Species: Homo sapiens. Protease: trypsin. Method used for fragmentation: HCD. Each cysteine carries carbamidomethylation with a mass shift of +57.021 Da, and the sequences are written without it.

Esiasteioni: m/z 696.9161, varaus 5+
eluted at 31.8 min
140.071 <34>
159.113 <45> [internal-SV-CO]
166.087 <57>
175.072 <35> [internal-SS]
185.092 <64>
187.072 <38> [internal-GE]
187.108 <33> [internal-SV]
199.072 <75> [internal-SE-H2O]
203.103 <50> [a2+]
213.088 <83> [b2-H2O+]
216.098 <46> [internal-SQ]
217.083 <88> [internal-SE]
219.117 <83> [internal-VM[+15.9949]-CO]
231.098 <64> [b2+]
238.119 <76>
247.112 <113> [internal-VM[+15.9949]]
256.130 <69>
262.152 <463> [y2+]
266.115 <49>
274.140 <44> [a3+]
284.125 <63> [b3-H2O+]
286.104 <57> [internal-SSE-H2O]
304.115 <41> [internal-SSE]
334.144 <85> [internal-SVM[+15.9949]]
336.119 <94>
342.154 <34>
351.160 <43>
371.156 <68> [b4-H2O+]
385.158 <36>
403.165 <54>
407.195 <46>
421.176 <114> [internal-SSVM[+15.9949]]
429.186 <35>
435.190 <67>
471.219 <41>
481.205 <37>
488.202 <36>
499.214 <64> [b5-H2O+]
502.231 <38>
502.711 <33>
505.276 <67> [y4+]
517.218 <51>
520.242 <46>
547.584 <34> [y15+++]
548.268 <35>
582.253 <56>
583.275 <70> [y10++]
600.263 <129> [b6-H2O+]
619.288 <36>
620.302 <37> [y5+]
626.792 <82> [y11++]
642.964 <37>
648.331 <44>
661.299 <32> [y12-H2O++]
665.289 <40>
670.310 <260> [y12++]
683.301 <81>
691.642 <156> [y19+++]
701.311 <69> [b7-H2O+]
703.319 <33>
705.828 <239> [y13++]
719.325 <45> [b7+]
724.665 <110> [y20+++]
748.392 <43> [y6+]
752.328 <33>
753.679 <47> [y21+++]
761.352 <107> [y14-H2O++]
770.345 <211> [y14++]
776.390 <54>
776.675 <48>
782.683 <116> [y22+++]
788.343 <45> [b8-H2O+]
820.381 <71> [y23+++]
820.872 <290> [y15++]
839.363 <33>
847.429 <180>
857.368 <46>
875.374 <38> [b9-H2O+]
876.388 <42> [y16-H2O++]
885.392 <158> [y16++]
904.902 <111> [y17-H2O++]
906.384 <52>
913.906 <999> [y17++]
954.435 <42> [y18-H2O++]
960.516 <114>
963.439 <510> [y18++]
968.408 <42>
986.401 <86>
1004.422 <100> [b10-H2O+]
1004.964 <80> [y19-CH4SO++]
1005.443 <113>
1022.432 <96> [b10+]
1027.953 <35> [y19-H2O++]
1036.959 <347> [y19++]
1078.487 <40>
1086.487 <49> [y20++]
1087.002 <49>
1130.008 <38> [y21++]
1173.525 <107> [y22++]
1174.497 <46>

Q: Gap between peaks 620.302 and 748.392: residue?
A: The gap equals 128.090 and corresponds to lysine (K), which has a residue mass of 128.095.

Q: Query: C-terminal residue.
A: R (arginine).

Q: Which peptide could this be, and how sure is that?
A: ETASQTTSSEISSVM[+15.9949]VGETEASSSSQDKDKDSR
Estimated probability: 0.99
Also possible: none found